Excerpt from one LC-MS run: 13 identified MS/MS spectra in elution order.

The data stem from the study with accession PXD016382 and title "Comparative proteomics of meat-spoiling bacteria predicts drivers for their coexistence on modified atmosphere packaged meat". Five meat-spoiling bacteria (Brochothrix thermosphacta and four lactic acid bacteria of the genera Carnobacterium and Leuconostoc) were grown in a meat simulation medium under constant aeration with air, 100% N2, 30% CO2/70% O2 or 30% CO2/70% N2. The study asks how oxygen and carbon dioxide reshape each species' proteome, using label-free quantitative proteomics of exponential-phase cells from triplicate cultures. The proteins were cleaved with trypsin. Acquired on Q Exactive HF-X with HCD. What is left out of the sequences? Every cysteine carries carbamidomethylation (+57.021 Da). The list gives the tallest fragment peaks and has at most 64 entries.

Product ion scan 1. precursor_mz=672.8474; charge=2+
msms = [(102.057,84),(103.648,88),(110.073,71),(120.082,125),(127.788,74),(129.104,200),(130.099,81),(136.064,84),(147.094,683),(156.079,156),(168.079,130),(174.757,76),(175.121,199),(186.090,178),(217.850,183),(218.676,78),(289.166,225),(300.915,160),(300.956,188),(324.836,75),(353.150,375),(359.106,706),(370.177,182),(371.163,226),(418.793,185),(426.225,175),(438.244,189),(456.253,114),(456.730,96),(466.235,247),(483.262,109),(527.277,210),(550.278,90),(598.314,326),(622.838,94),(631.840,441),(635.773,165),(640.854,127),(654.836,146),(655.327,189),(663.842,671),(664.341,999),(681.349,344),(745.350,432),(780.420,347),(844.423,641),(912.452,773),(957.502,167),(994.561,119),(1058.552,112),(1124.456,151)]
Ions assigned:
110.073,imm H
168.079,b(2)-H2O
175.121,y(1)
186.090,b(2)
289.166,y(2)
370.177,b(4)-H2O
371.163,b(4)-NH3
426.225,y(3)
483.262,b(5)-H2O
527.277,y(4)
598.314,y(5)
663.842,p-H2O^2
664.341,p-NH3^2
681.349,y(6)-CH4SO
745.350,y(6)
780.420,y(7)-CH4SO
844.423,y(7)
957.502,y(8)
994.561,y(9)-CH4SO
1058.552,y(9)
Putative peptide: QGTTIVM[Oxidation]ATHNR (99%)
Explained intensity: 48%
Protein: Cell division ATP-binding protein FtsE (ftsE, A0A1D2LB10)
Neutral mass: 1343.680 Da

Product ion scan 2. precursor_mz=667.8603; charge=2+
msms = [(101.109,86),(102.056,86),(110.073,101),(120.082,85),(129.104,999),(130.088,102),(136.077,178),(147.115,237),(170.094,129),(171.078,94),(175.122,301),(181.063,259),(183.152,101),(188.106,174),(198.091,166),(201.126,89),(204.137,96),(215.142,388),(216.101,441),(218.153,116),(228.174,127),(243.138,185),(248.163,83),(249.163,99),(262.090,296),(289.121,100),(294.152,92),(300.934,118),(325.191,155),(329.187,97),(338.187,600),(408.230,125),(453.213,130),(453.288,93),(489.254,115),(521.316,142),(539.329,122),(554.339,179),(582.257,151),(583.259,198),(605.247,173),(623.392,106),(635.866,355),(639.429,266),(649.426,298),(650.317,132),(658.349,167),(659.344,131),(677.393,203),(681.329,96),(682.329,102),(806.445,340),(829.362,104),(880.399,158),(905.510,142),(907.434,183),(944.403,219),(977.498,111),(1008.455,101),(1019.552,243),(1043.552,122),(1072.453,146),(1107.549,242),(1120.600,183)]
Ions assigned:
101.109,a(1)
102.056,imm E
129.104,y(1)-H2O
130.088,y(1)-NH3
147.115,y(1)
228.174,b(2)
294.152,y(2)
539.329,b(5)-H2O
635.866,p-CH4SO^2
659.344,p-NH3^2
907.434,y(8)
1043.552,y(10)-CH4SO
1107.549,y(10)
Putative peptide: KVTVEEVNAAM[Oxidation]K (90%)
Explained intensity: 25%
Neutral mass: 1333.706 Da

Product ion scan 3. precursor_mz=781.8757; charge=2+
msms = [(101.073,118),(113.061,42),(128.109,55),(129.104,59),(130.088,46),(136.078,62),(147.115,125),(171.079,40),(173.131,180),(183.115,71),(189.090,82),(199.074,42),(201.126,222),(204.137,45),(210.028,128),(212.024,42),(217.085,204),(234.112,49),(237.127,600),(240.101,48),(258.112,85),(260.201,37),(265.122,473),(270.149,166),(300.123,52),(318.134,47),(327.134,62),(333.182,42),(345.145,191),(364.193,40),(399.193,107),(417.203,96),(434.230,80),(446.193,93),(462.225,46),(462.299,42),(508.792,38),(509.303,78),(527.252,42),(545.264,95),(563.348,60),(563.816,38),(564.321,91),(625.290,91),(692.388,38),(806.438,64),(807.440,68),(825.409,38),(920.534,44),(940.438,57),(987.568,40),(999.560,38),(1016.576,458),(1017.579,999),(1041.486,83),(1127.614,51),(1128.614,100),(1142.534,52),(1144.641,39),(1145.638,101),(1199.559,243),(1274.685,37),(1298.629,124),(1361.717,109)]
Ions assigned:
129.104,y(1)-H2O
130.088,y(1)-NH3
136.078,imm Y
147.115,y(1)
237.127,a(2)
265.122,b(2)
300.123,TTD-H2O internal
318.134,TTD internal
333.182,y(3)
364.193,b(3)
417.203,TDTV internal
462.225,y(4)
625.290,y(5)
825.409,y(7)
940.438,y(8)
1041.486,y(9)
1142.534,y(10)
1199.559,y(11)
1298.629,y(12)
Putative peptide: TYVGTTDTVYEADK (99%)
Explained intensity: 33%
Neutral mass: 1561.737 Da

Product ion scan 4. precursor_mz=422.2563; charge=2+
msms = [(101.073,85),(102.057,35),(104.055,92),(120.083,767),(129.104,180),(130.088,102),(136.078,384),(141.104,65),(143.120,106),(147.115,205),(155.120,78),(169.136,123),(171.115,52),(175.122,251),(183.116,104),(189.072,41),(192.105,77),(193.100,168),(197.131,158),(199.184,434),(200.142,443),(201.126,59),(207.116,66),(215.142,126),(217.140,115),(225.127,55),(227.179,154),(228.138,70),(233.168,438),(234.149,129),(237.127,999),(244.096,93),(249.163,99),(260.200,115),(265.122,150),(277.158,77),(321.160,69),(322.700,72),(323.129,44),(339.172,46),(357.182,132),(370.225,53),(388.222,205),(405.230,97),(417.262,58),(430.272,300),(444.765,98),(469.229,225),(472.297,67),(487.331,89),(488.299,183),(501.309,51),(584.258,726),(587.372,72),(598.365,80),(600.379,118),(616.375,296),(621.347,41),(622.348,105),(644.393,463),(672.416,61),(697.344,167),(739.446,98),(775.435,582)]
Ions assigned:
102.057,imm E
129.104,y(1)-H2O
130.088,y(1)-NH3
147.115,y(1)
200.142,a(2)
228.138,b(2)
260.200,y(2)
339.172,b(3)-H2O
357.182,b(3)
487.331,y(4)
598.365,y(5)-H2O
616.375,y(5)
Putative peptide: NIENIIK (90%)
Explained intensity: 16%
Neutral mass: 842.498 Da

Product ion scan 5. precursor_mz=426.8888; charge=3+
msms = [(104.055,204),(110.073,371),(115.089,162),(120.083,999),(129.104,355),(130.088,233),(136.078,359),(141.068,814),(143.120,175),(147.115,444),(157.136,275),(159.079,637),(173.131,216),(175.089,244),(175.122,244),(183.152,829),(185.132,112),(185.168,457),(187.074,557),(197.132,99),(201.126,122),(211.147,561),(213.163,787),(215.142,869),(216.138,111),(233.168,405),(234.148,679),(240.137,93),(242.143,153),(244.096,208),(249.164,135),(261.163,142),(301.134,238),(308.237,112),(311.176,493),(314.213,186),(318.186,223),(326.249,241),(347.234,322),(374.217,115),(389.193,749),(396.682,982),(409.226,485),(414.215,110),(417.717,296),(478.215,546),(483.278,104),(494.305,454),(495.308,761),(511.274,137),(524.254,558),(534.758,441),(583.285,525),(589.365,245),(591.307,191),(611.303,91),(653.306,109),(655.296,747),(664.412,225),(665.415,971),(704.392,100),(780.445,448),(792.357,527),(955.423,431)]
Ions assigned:
104.055,imm M
110.073,imm H
136.078,imm Y
175.122,y(1)
183.152,a(2)
211.147,b(2)
389.193,y(9)^3
396.682,y(6)^2
409.226,y(3)
478.215,y(7)^2
511.274,PLYH internal
524.254,y(4)
534.758,y(8)^2
583.285,y(9)^2
655.296,y(5)
792.357,y(6)
955.423,y(7)
Putative peptide: LPLYHMDAYR (99%)
Explained intensity: 36%
Protein: tRNA threonylcarbamoyladenosine biosynthesis protein TsaE (tsaE, A0A1D2K4Q0)
Neutral mass: 1277.645 Da

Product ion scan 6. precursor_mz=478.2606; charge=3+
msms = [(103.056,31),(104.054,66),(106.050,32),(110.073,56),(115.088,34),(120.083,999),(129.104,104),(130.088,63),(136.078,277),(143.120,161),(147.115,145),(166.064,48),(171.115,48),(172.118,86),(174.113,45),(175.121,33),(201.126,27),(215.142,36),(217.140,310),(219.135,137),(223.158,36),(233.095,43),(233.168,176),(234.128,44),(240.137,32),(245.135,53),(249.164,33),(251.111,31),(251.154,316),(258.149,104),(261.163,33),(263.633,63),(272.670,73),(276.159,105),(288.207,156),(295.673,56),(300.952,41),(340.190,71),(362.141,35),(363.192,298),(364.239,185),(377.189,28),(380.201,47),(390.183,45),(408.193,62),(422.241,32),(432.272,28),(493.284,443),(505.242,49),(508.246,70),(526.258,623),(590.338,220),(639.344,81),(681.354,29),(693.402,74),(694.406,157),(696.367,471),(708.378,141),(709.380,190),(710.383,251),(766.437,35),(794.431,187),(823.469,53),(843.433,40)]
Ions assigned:
110.073,imm H
120.083,imm F
129.104,y(1)-H2O
130.088,y(1)-NH3
136.078,imm Y
143.120,GI-CO internal
147.115,y(1)
171.115,GI internal
223.158,a(2)
251.154,b(2)
258.149,y(2)-H2O
263.633,y(4)^2
276.159,y(2)
295.673,b(5)^2
340.190,IEP internal
363.192,y(3)
364.239,b(3)
380.201,HIE internal
493.284,b(4)
508.246,y(4)-H2O
526.258,y(4)
590.338,b(5)
639.344,y(5)
696.367,y(6)
766.437,a(7)
794.431,b(7)
843.433,y(7)
Putative peptide: IHIEPFGIYSEK (99%)
Explained intensity: 66%
Protein: Lipoprotein (metQ, A0A1D2LEG8)
Neutral mass: 1431.760 Da

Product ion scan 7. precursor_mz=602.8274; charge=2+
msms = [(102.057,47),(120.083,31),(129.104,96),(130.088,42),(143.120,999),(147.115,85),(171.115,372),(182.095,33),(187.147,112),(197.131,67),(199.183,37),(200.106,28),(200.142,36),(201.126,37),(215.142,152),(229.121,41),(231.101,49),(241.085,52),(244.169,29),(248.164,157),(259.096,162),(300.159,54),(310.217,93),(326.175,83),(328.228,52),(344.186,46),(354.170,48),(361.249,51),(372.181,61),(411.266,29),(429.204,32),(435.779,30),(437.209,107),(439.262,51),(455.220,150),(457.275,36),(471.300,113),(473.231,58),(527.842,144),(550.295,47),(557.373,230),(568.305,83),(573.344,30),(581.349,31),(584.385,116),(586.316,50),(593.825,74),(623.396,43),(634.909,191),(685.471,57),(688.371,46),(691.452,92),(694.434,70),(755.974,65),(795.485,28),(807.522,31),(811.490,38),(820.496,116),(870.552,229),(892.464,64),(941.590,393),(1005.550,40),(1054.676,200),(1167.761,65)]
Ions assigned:
102.057,imm E
120.083,imm F
182.095,b(2)-H2O
200.106,b(2)
573.344,y(5)
593.825,p-H2O^2
688.371,y(6)
892.464,y(8)
1005.550,y(9)
Putative peptide: QALGFDVEAVR (90%)
Explained intensity: 6%
Neutral mass: 1203.640 Da

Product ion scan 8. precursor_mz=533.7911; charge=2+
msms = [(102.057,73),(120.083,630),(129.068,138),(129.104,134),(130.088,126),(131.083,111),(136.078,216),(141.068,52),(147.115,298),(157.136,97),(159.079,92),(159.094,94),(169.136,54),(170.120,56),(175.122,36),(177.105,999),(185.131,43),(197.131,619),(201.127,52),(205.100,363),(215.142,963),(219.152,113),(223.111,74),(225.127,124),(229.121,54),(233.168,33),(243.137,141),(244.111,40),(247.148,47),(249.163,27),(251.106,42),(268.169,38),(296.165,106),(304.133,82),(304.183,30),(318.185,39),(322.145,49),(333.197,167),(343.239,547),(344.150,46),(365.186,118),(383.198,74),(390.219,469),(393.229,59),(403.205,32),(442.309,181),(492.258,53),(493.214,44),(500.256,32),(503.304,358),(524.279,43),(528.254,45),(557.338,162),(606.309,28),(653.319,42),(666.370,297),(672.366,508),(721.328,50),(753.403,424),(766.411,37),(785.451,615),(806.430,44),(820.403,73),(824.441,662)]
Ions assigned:
102.057,a(1)
129.104,y(1)-H2O
130.088,y(1)-NH3
131.083,AS-CO internal
136.078,imm Y
141.068,AS-H2O internal
147.115,y(1)
157.136,IA-CO internal
159.079,AS internal
159.094,imm W
185.131,IA internal
215.142,a(2)
223.111,SY-CO internal
225.127,b(2)-H2O
243.137,b(2)
244.111,GW internal
251.106,SY internal
296.165,b(3)-H2O
304.133,ASY-H2O internal
322.145,ASY internal
333.197,y(2)
383.198,b(4)-H2O
390.219,y(3)
503.304,y(4)
666.370,y(5)
753.403,y(6)
806.430,y(7)-H2O
824.441,y(7)
Putative peptide: EIASYLGWK (99%)
Explained intensity: 47%
Protein: MarR family transcriptional regulator (CNY62_07660, A0A1D2LNZ8)
Neutral mass: 1065.568 Da

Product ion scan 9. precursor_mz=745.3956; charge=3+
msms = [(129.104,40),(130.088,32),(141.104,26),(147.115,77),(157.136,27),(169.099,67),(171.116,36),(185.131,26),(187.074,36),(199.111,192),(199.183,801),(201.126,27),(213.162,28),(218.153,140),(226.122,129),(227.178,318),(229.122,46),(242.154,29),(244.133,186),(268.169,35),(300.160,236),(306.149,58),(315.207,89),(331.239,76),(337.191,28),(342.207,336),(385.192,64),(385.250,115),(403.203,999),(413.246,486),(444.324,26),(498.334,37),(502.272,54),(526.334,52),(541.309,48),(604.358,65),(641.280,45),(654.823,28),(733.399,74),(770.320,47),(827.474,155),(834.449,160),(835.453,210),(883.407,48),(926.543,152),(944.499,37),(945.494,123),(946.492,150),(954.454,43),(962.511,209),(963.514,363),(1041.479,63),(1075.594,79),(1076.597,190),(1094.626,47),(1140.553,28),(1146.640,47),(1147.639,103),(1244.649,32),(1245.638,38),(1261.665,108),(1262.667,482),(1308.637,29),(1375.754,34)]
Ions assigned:
129.104,y(1)-H2O
130.088,y(1)-NH3
147.115,y(1)
641.280,y(5)
654.823,y(12)^2
770.320,y(6)
827.474,b(7)
883.407,y(7)
926.543,b(8)
954.454,y(8)
1041.479,y(9)
1094.626,b(10)
1140.553,y(10)
1308.637,y(12)
Putative peptide: RIIETVDVPAVSALECGNYK (90%)
Explained intensity: 10%
Protein: S-ribosylhomocysteine lyase (luxS, A0A1D2LQ15)
Neutral mass: 2233.165 Da
Probable co-eluting peptide: IIDAIQTECLLAK [z=2] - y(2) 218.153, b(2) 227.178, y(3) 331.239, b(3) 342.207, b(4) 413.246, y(4) 444.324, b(5) 526.334, y(5) 604.358, y(6) 733.399, y(7) 834.449, y(8) 962.511, y(9) 1075.594, y(10) 1146.640, y(11) 1261.665

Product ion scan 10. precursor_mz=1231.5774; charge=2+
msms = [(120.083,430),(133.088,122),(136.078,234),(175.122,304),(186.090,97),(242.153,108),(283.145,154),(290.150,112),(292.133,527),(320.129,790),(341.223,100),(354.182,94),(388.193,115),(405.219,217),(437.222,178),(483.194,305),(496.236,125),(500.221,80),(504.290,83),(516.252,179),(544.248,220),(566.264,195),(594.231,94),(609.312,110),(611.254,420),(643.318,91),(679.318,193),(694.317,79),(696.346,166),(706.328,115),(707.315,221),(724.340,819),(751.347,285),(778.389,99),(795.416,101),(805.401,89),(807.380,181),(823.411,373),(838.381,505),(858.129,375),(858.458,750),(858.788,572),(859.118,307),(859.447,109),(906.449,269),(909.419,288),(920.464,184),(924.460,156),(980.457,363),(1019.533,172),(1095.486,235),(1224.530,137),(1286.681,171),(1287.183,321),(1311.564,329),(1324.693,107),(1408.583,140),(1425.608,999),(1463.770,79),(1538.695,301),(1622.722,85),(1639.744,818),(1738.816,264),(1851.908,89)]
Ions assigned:
120.083,imm F
136.078,imm Y
175.122,y(1)
186.090,GQ internal
242.153,QL internal
290.150,y(2)
292.133,a(3)
320.129,b(3)
341.223,QLV internal
405.219,YQL internal
437.222,y(3)
483.194,b(4)
504.290,YQLV internal
566.264,y(4)
594.231,b(5)-NH3
611.254,b(5)
696.346,a(6)
706.328,b(6)-H2O
707.315,b(6)-NH3
724.340,b(6)
751.347,y(6)
795.416,a(7)
805.401,b(7)-H2O
823.411,b(7)
838.381,y(7)
906.449,b(8)-H2O
909.419,y(8)
924.460,b(8)
980.457,y(9)
1019.533,b(9)-H2O
1095.486,y(10)
1224.530,y(11)
1311.564,y(12)
1408.583,y(13)-NH3
1425.608,y(13)
1538.695,y(14)
1622.722,y(15)-NH3
1639.744,y(15)
1738.816,y(16)
1851.908,y(17)
Putative peptide: DGFYQLVTINSEDAASGQEFDR (99%)
Explained intensity: 71%
Protein: Small ribosomal subunit protein bS6 (rpsF, A0A1D2L7S2)
Neutral mass: 2461.140 Da

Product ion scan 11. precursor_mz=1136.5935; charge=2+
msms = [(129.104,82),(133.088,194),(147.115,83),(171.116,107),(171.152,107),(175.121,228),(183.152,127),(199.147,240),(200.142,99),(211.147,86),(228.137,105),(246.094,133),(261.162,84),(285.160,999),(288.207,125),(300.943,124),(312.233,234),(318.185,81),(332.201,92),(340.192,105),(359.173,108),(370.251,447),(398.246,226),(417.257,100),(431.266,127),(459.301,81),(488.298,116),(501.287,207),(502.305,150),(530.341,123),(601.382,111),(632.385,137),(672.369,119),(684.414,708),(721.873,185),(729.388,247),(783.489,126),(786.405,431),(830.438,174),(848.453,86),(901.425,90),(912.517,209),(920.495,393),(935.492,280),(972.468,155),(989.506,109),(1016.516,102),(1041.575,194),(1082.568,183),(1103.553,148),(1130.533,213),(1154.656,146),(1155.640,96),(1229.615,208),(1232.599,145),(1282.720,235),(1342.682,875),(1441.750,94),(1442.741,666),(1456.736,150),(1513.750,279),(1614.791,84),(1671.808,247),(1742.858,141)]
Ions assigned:
171.152,a(2)
175.121,y(1)
199.147,b(2)
288.207,y(2)
312.233,b(3)
332.201,IFA internal
459.301,b(4)
530.341,b(5)
601.382,b(6)
632.385,y(6)
848.453,y(8)
935.492,y(9)
972.468,y(19)-NH3^2
1082.568,y(10)
1342.682,y(12)
1456.736,y(13)
1513.750,y(14)
1614.791,y(15)
1671.808,y(16)
1742.858,y(17)
Putative peptide: VVIFAAGTGNPYFSTDTTAALR (90%)
Explained intensity: 31%
Protein: Uridylate kinase (pyrH, A0A1D2LKR8)
Neutral mass: 2271.172 Da

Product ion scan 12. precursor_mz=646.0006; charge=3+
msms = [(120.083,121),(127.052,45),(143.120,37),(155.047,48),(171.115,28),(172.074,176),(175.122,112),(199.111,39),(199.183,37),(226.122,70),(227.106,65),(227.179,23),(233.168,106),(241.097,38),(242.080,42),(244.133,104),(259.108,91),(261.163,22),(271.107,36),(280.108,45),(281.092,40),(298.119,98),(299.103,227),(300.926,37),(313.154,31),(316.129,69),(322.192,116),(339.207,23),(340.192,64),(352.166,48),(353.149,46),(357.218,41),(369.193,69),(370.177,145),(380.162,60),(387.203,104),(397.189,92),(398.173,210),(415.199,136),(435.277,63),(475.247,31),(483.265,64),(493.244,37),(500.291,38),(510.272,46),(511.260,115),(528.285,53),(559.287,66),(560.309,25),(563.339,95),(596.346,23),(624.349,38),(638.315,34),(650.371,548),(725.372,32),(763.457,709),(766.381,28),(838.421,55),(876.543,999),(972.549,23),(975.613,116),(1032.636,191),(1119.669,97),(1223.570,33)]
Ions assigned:
120.083,imm F
175.122,y(1)
233.168,a(2)
261.163,b(2)
475.247,y(3)
559.287,y(13)^3
638.315,y(4)
725.372,y(11)^2
766.381,y(5)
838.421,y(13)^2
1223.570,y(9)
Putative peptide: FLPELIEEAQQYYHR (90%)
Explained intensity: 10%
Neutral mass: 1934.980 Da
Probable co-eluting peptide: GNSGVILSQIFR [z=2] - b(2) 172.074, b(3) 259.108, b(4) 316.129, y(2) 322.192, b(5) 415.199, y(3) 435.277, b(6) 528.285, y(4) 563.339, y(5) 650.371, y(6) 763.457, y(7) 876.543, y(8) 975.613, y(9) 1032.636, y(10) 1119.669

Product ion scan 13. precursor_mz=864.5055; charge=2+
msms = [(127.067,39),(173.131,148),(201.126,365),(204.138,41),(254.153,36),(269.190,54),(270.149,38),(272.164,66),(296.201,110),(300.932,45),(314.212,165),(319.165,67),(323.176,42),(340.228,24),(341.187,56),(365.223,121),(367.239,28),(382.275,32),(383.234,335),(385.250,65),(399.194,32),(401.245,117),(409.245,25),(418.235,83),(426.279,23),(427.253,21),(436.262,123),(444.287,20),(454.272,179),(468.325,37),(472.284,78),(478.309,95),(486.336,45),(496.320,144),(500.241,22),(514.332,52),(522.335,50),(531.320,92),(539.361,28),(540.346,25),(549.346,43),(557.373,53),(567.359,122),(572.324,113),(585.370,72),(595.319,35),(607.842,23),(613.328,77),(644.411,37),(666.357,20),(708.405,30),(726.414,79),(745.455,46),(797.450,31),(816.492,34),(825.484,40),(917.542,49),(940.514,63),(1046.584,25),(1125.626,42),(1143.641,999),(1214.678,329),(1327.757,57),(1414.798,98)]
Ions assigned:
173.131,a(2)
201.126,b(2)
204.138,y(2)
254.153,SLA-H2O internal
272.164,SLA internal
296.201,b(3)-H2O
314.212,b(3)
319.165,y(3)
383.234,b(4)-H2O
385.250,LSLA internal
399.194,APET internal
401.245,b(4)
418.235,y(4)
486.336,a(5)
496.320,b(5)-H2O
500.241,PETAT internal
514.332,b(5)
531.320,y(5)
557.373,a(6)
567.359,b(6)-H2O
572.324,y(11)^2
585.370,b(6)
607.842,y(12)^2
613.328,PETATL internal
644.411,y(6)
745.455,y(7)
816.492,y(8)
917.542,y(9)
1046.584,y(10)
1125.626,y(11)-H2O
1143.641,y(11)
1214.678,y(12)
1327.757,y(13)
1414.798,y(14)
Putative peptide: SLLSLAPETATLIVDGK (99%)
Explained intensity: 73%
Protein: Probable cadmium-transporting ATPase (CNY62_07140, A0A1D2KXA6)
Neutral mass: 1726.996 Da